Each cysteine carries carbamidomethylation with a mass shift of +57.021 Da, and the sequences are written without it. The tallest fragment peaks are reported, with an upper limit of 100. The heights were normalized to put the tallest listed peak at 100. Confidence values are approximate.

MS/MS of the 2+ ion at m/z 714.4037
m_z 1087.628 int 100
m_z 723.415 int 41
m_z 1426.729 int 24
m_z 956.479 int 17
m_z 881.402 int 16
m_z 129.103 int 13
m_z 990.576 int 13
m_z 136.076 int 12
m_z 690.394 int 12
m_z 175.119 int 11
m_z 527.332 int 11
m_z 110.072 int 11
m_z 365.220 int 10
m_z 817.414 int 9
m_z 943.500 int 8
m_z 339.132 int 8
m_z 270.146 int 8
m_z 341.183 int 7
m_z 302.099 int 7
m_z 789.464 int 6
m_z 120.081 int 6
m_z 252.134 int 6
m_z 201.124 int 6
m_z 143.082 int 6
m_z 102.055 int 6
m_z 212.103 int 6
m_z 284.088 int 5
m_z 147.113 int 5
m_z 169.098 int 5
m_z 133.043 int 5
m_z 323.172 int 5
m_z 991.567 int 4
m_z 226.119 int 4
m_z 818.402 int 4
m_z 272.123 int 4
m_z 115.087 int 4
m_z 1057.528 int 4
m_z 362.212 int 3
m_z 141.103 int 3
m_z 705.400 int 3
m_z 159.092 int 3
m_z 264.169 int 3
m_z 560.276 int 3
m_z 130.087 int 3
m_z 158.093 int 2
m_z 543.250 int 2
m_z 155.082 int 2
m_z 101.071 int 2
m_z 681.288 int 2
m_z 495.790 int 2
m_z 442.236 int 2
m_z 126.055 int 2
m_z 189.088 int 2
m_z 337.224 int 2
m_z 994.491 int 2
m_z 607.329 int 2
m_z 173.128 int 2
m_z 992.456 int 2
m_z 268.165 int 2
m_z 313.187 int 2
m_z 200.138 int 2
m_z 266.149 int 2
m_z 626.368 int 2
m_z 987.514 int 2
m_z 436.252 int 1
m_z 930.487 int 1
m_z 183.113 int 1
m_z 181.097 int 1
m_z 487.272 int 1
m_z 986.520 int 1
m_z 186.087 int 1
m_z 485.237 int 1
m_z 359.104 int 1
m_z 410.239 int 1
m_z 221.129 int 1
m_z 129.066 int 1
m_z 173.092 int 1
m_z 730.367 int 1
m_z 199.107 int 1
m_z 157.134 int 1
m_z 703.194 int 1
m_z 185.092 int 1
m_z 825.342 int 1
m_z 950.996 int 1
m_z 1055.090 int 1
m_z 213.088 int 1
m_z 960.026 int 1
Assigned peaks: 175.12 -> y_1+ | 626.37 -> y_6+ | 723.42 -> y_7+ | 362.21 -> y_7++ | 990.58 -> y_10+ | 495.79 -> y_10++ | 1087.63 -> y_11+ | 169.10 -> b_2+ | 270.15 -> b_3+ | 341.18 -> b_4+ | 705.40 -> b_8+ | 158.09 -> y_1-NH3+ | 252.13 -> b_3-H2O+ | 323.17 -> b_4-H2O+ | 141.10 -> a_2+ | 313.19 -> a_4+ | 155.08 -> internal PG | 173.09 -> internal TA | 173.13 -> internal LS-CO | 181.10 -> internal PT-H2O | 183.11 -> internal LS-H2O | 199.11 -> internal PT | 201.12 -> internal LS | 266.15 -> internal APP | 268.17 -> internal PAV | 365.22 -> internal PPAV
Suggested sequence: APTAPPAVPPGPLSR (prob. 0.99)
Formula: C65H106N18O18
Precursor mass error: -0.3 ppm
Explained intensity: 47%
Bonds covered: 7 of 14
Organism: Trypanosoma brucei
Neutral mass: 1426.793 Da

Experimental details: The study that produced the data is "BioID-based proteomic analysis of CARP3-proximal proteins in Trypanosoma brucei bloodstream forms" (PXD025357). Taxonomy: Trypanosoma brucei. Conditions of this sample: material: cells; time: bloodstream form. Enzyme: trypsin. Acquisition was done on Q Exactive. The peak lists were processed by MaxQuant, which moves fragments of known charge to their 1+ m/z.